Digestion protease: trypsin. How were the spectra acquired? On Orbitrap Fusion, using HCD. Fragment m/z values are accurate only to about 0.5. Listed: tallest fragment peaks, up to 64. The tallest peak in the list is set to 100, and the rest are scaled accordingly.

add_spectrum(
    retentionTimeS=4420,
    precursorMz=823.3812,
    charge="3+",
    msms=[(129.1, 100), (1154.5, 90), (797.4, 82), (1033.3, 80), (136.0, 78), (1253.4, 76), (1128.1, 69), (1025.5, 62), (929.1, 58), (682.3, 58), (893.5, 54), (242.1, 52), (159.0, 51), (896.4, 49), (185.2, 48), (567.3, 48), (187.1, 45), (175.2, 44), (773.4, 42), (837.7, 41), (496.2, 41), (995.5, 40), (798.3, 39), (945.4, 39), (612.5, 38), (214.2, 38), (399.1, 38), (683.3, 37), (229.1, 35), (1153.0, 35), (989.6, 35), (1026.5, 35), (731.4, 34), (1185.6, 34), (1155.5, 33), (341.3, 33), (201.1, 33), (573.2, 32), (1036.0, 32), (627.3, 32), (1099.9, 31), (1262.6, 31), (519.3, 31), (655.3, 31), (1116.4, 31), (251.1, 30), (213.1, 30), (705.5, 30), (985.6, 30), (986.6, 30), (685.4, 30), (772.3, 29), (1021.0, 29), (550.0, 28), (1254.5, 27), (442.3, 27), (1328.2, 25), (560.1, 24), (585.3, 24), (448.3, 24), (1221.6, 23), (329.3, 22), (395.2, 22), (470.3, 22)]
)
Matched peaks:
- y1 +R, 175.2
- y4 +EKS, 519.3
- y5 +Y, 682.3
- y6 +D, 797.4
- y7 +V, 896.4
- y8 +E, 1025.5
- y9 +E, 1154.5
- y10 +V, 1253.4
- y12++ +GV, 705.5
- y15++ +DFN, 893.5
- y16++ +A, 929.1
- y20++, 1128.1
- b2 +VN, 214.2
- b9, 945.4
- b11 +NG, 1116.4
- b11-H2O++, 550.0
- imm Y, 136.0
- y8 13C, 1026.5
- y9 13C, 1155.5
- y10 13C, 1254.5
Potential peptides:
1. VND[Dehydrated]GPFADFNGVVEEVDYEKSR (confidence 0.55)
2. VNDGPFAD[Dehydrated]FNGVVEEVDYEKSR (confidence 0.10)
3. none of these (confidence 0.35)
The site of the modification is ambiguous.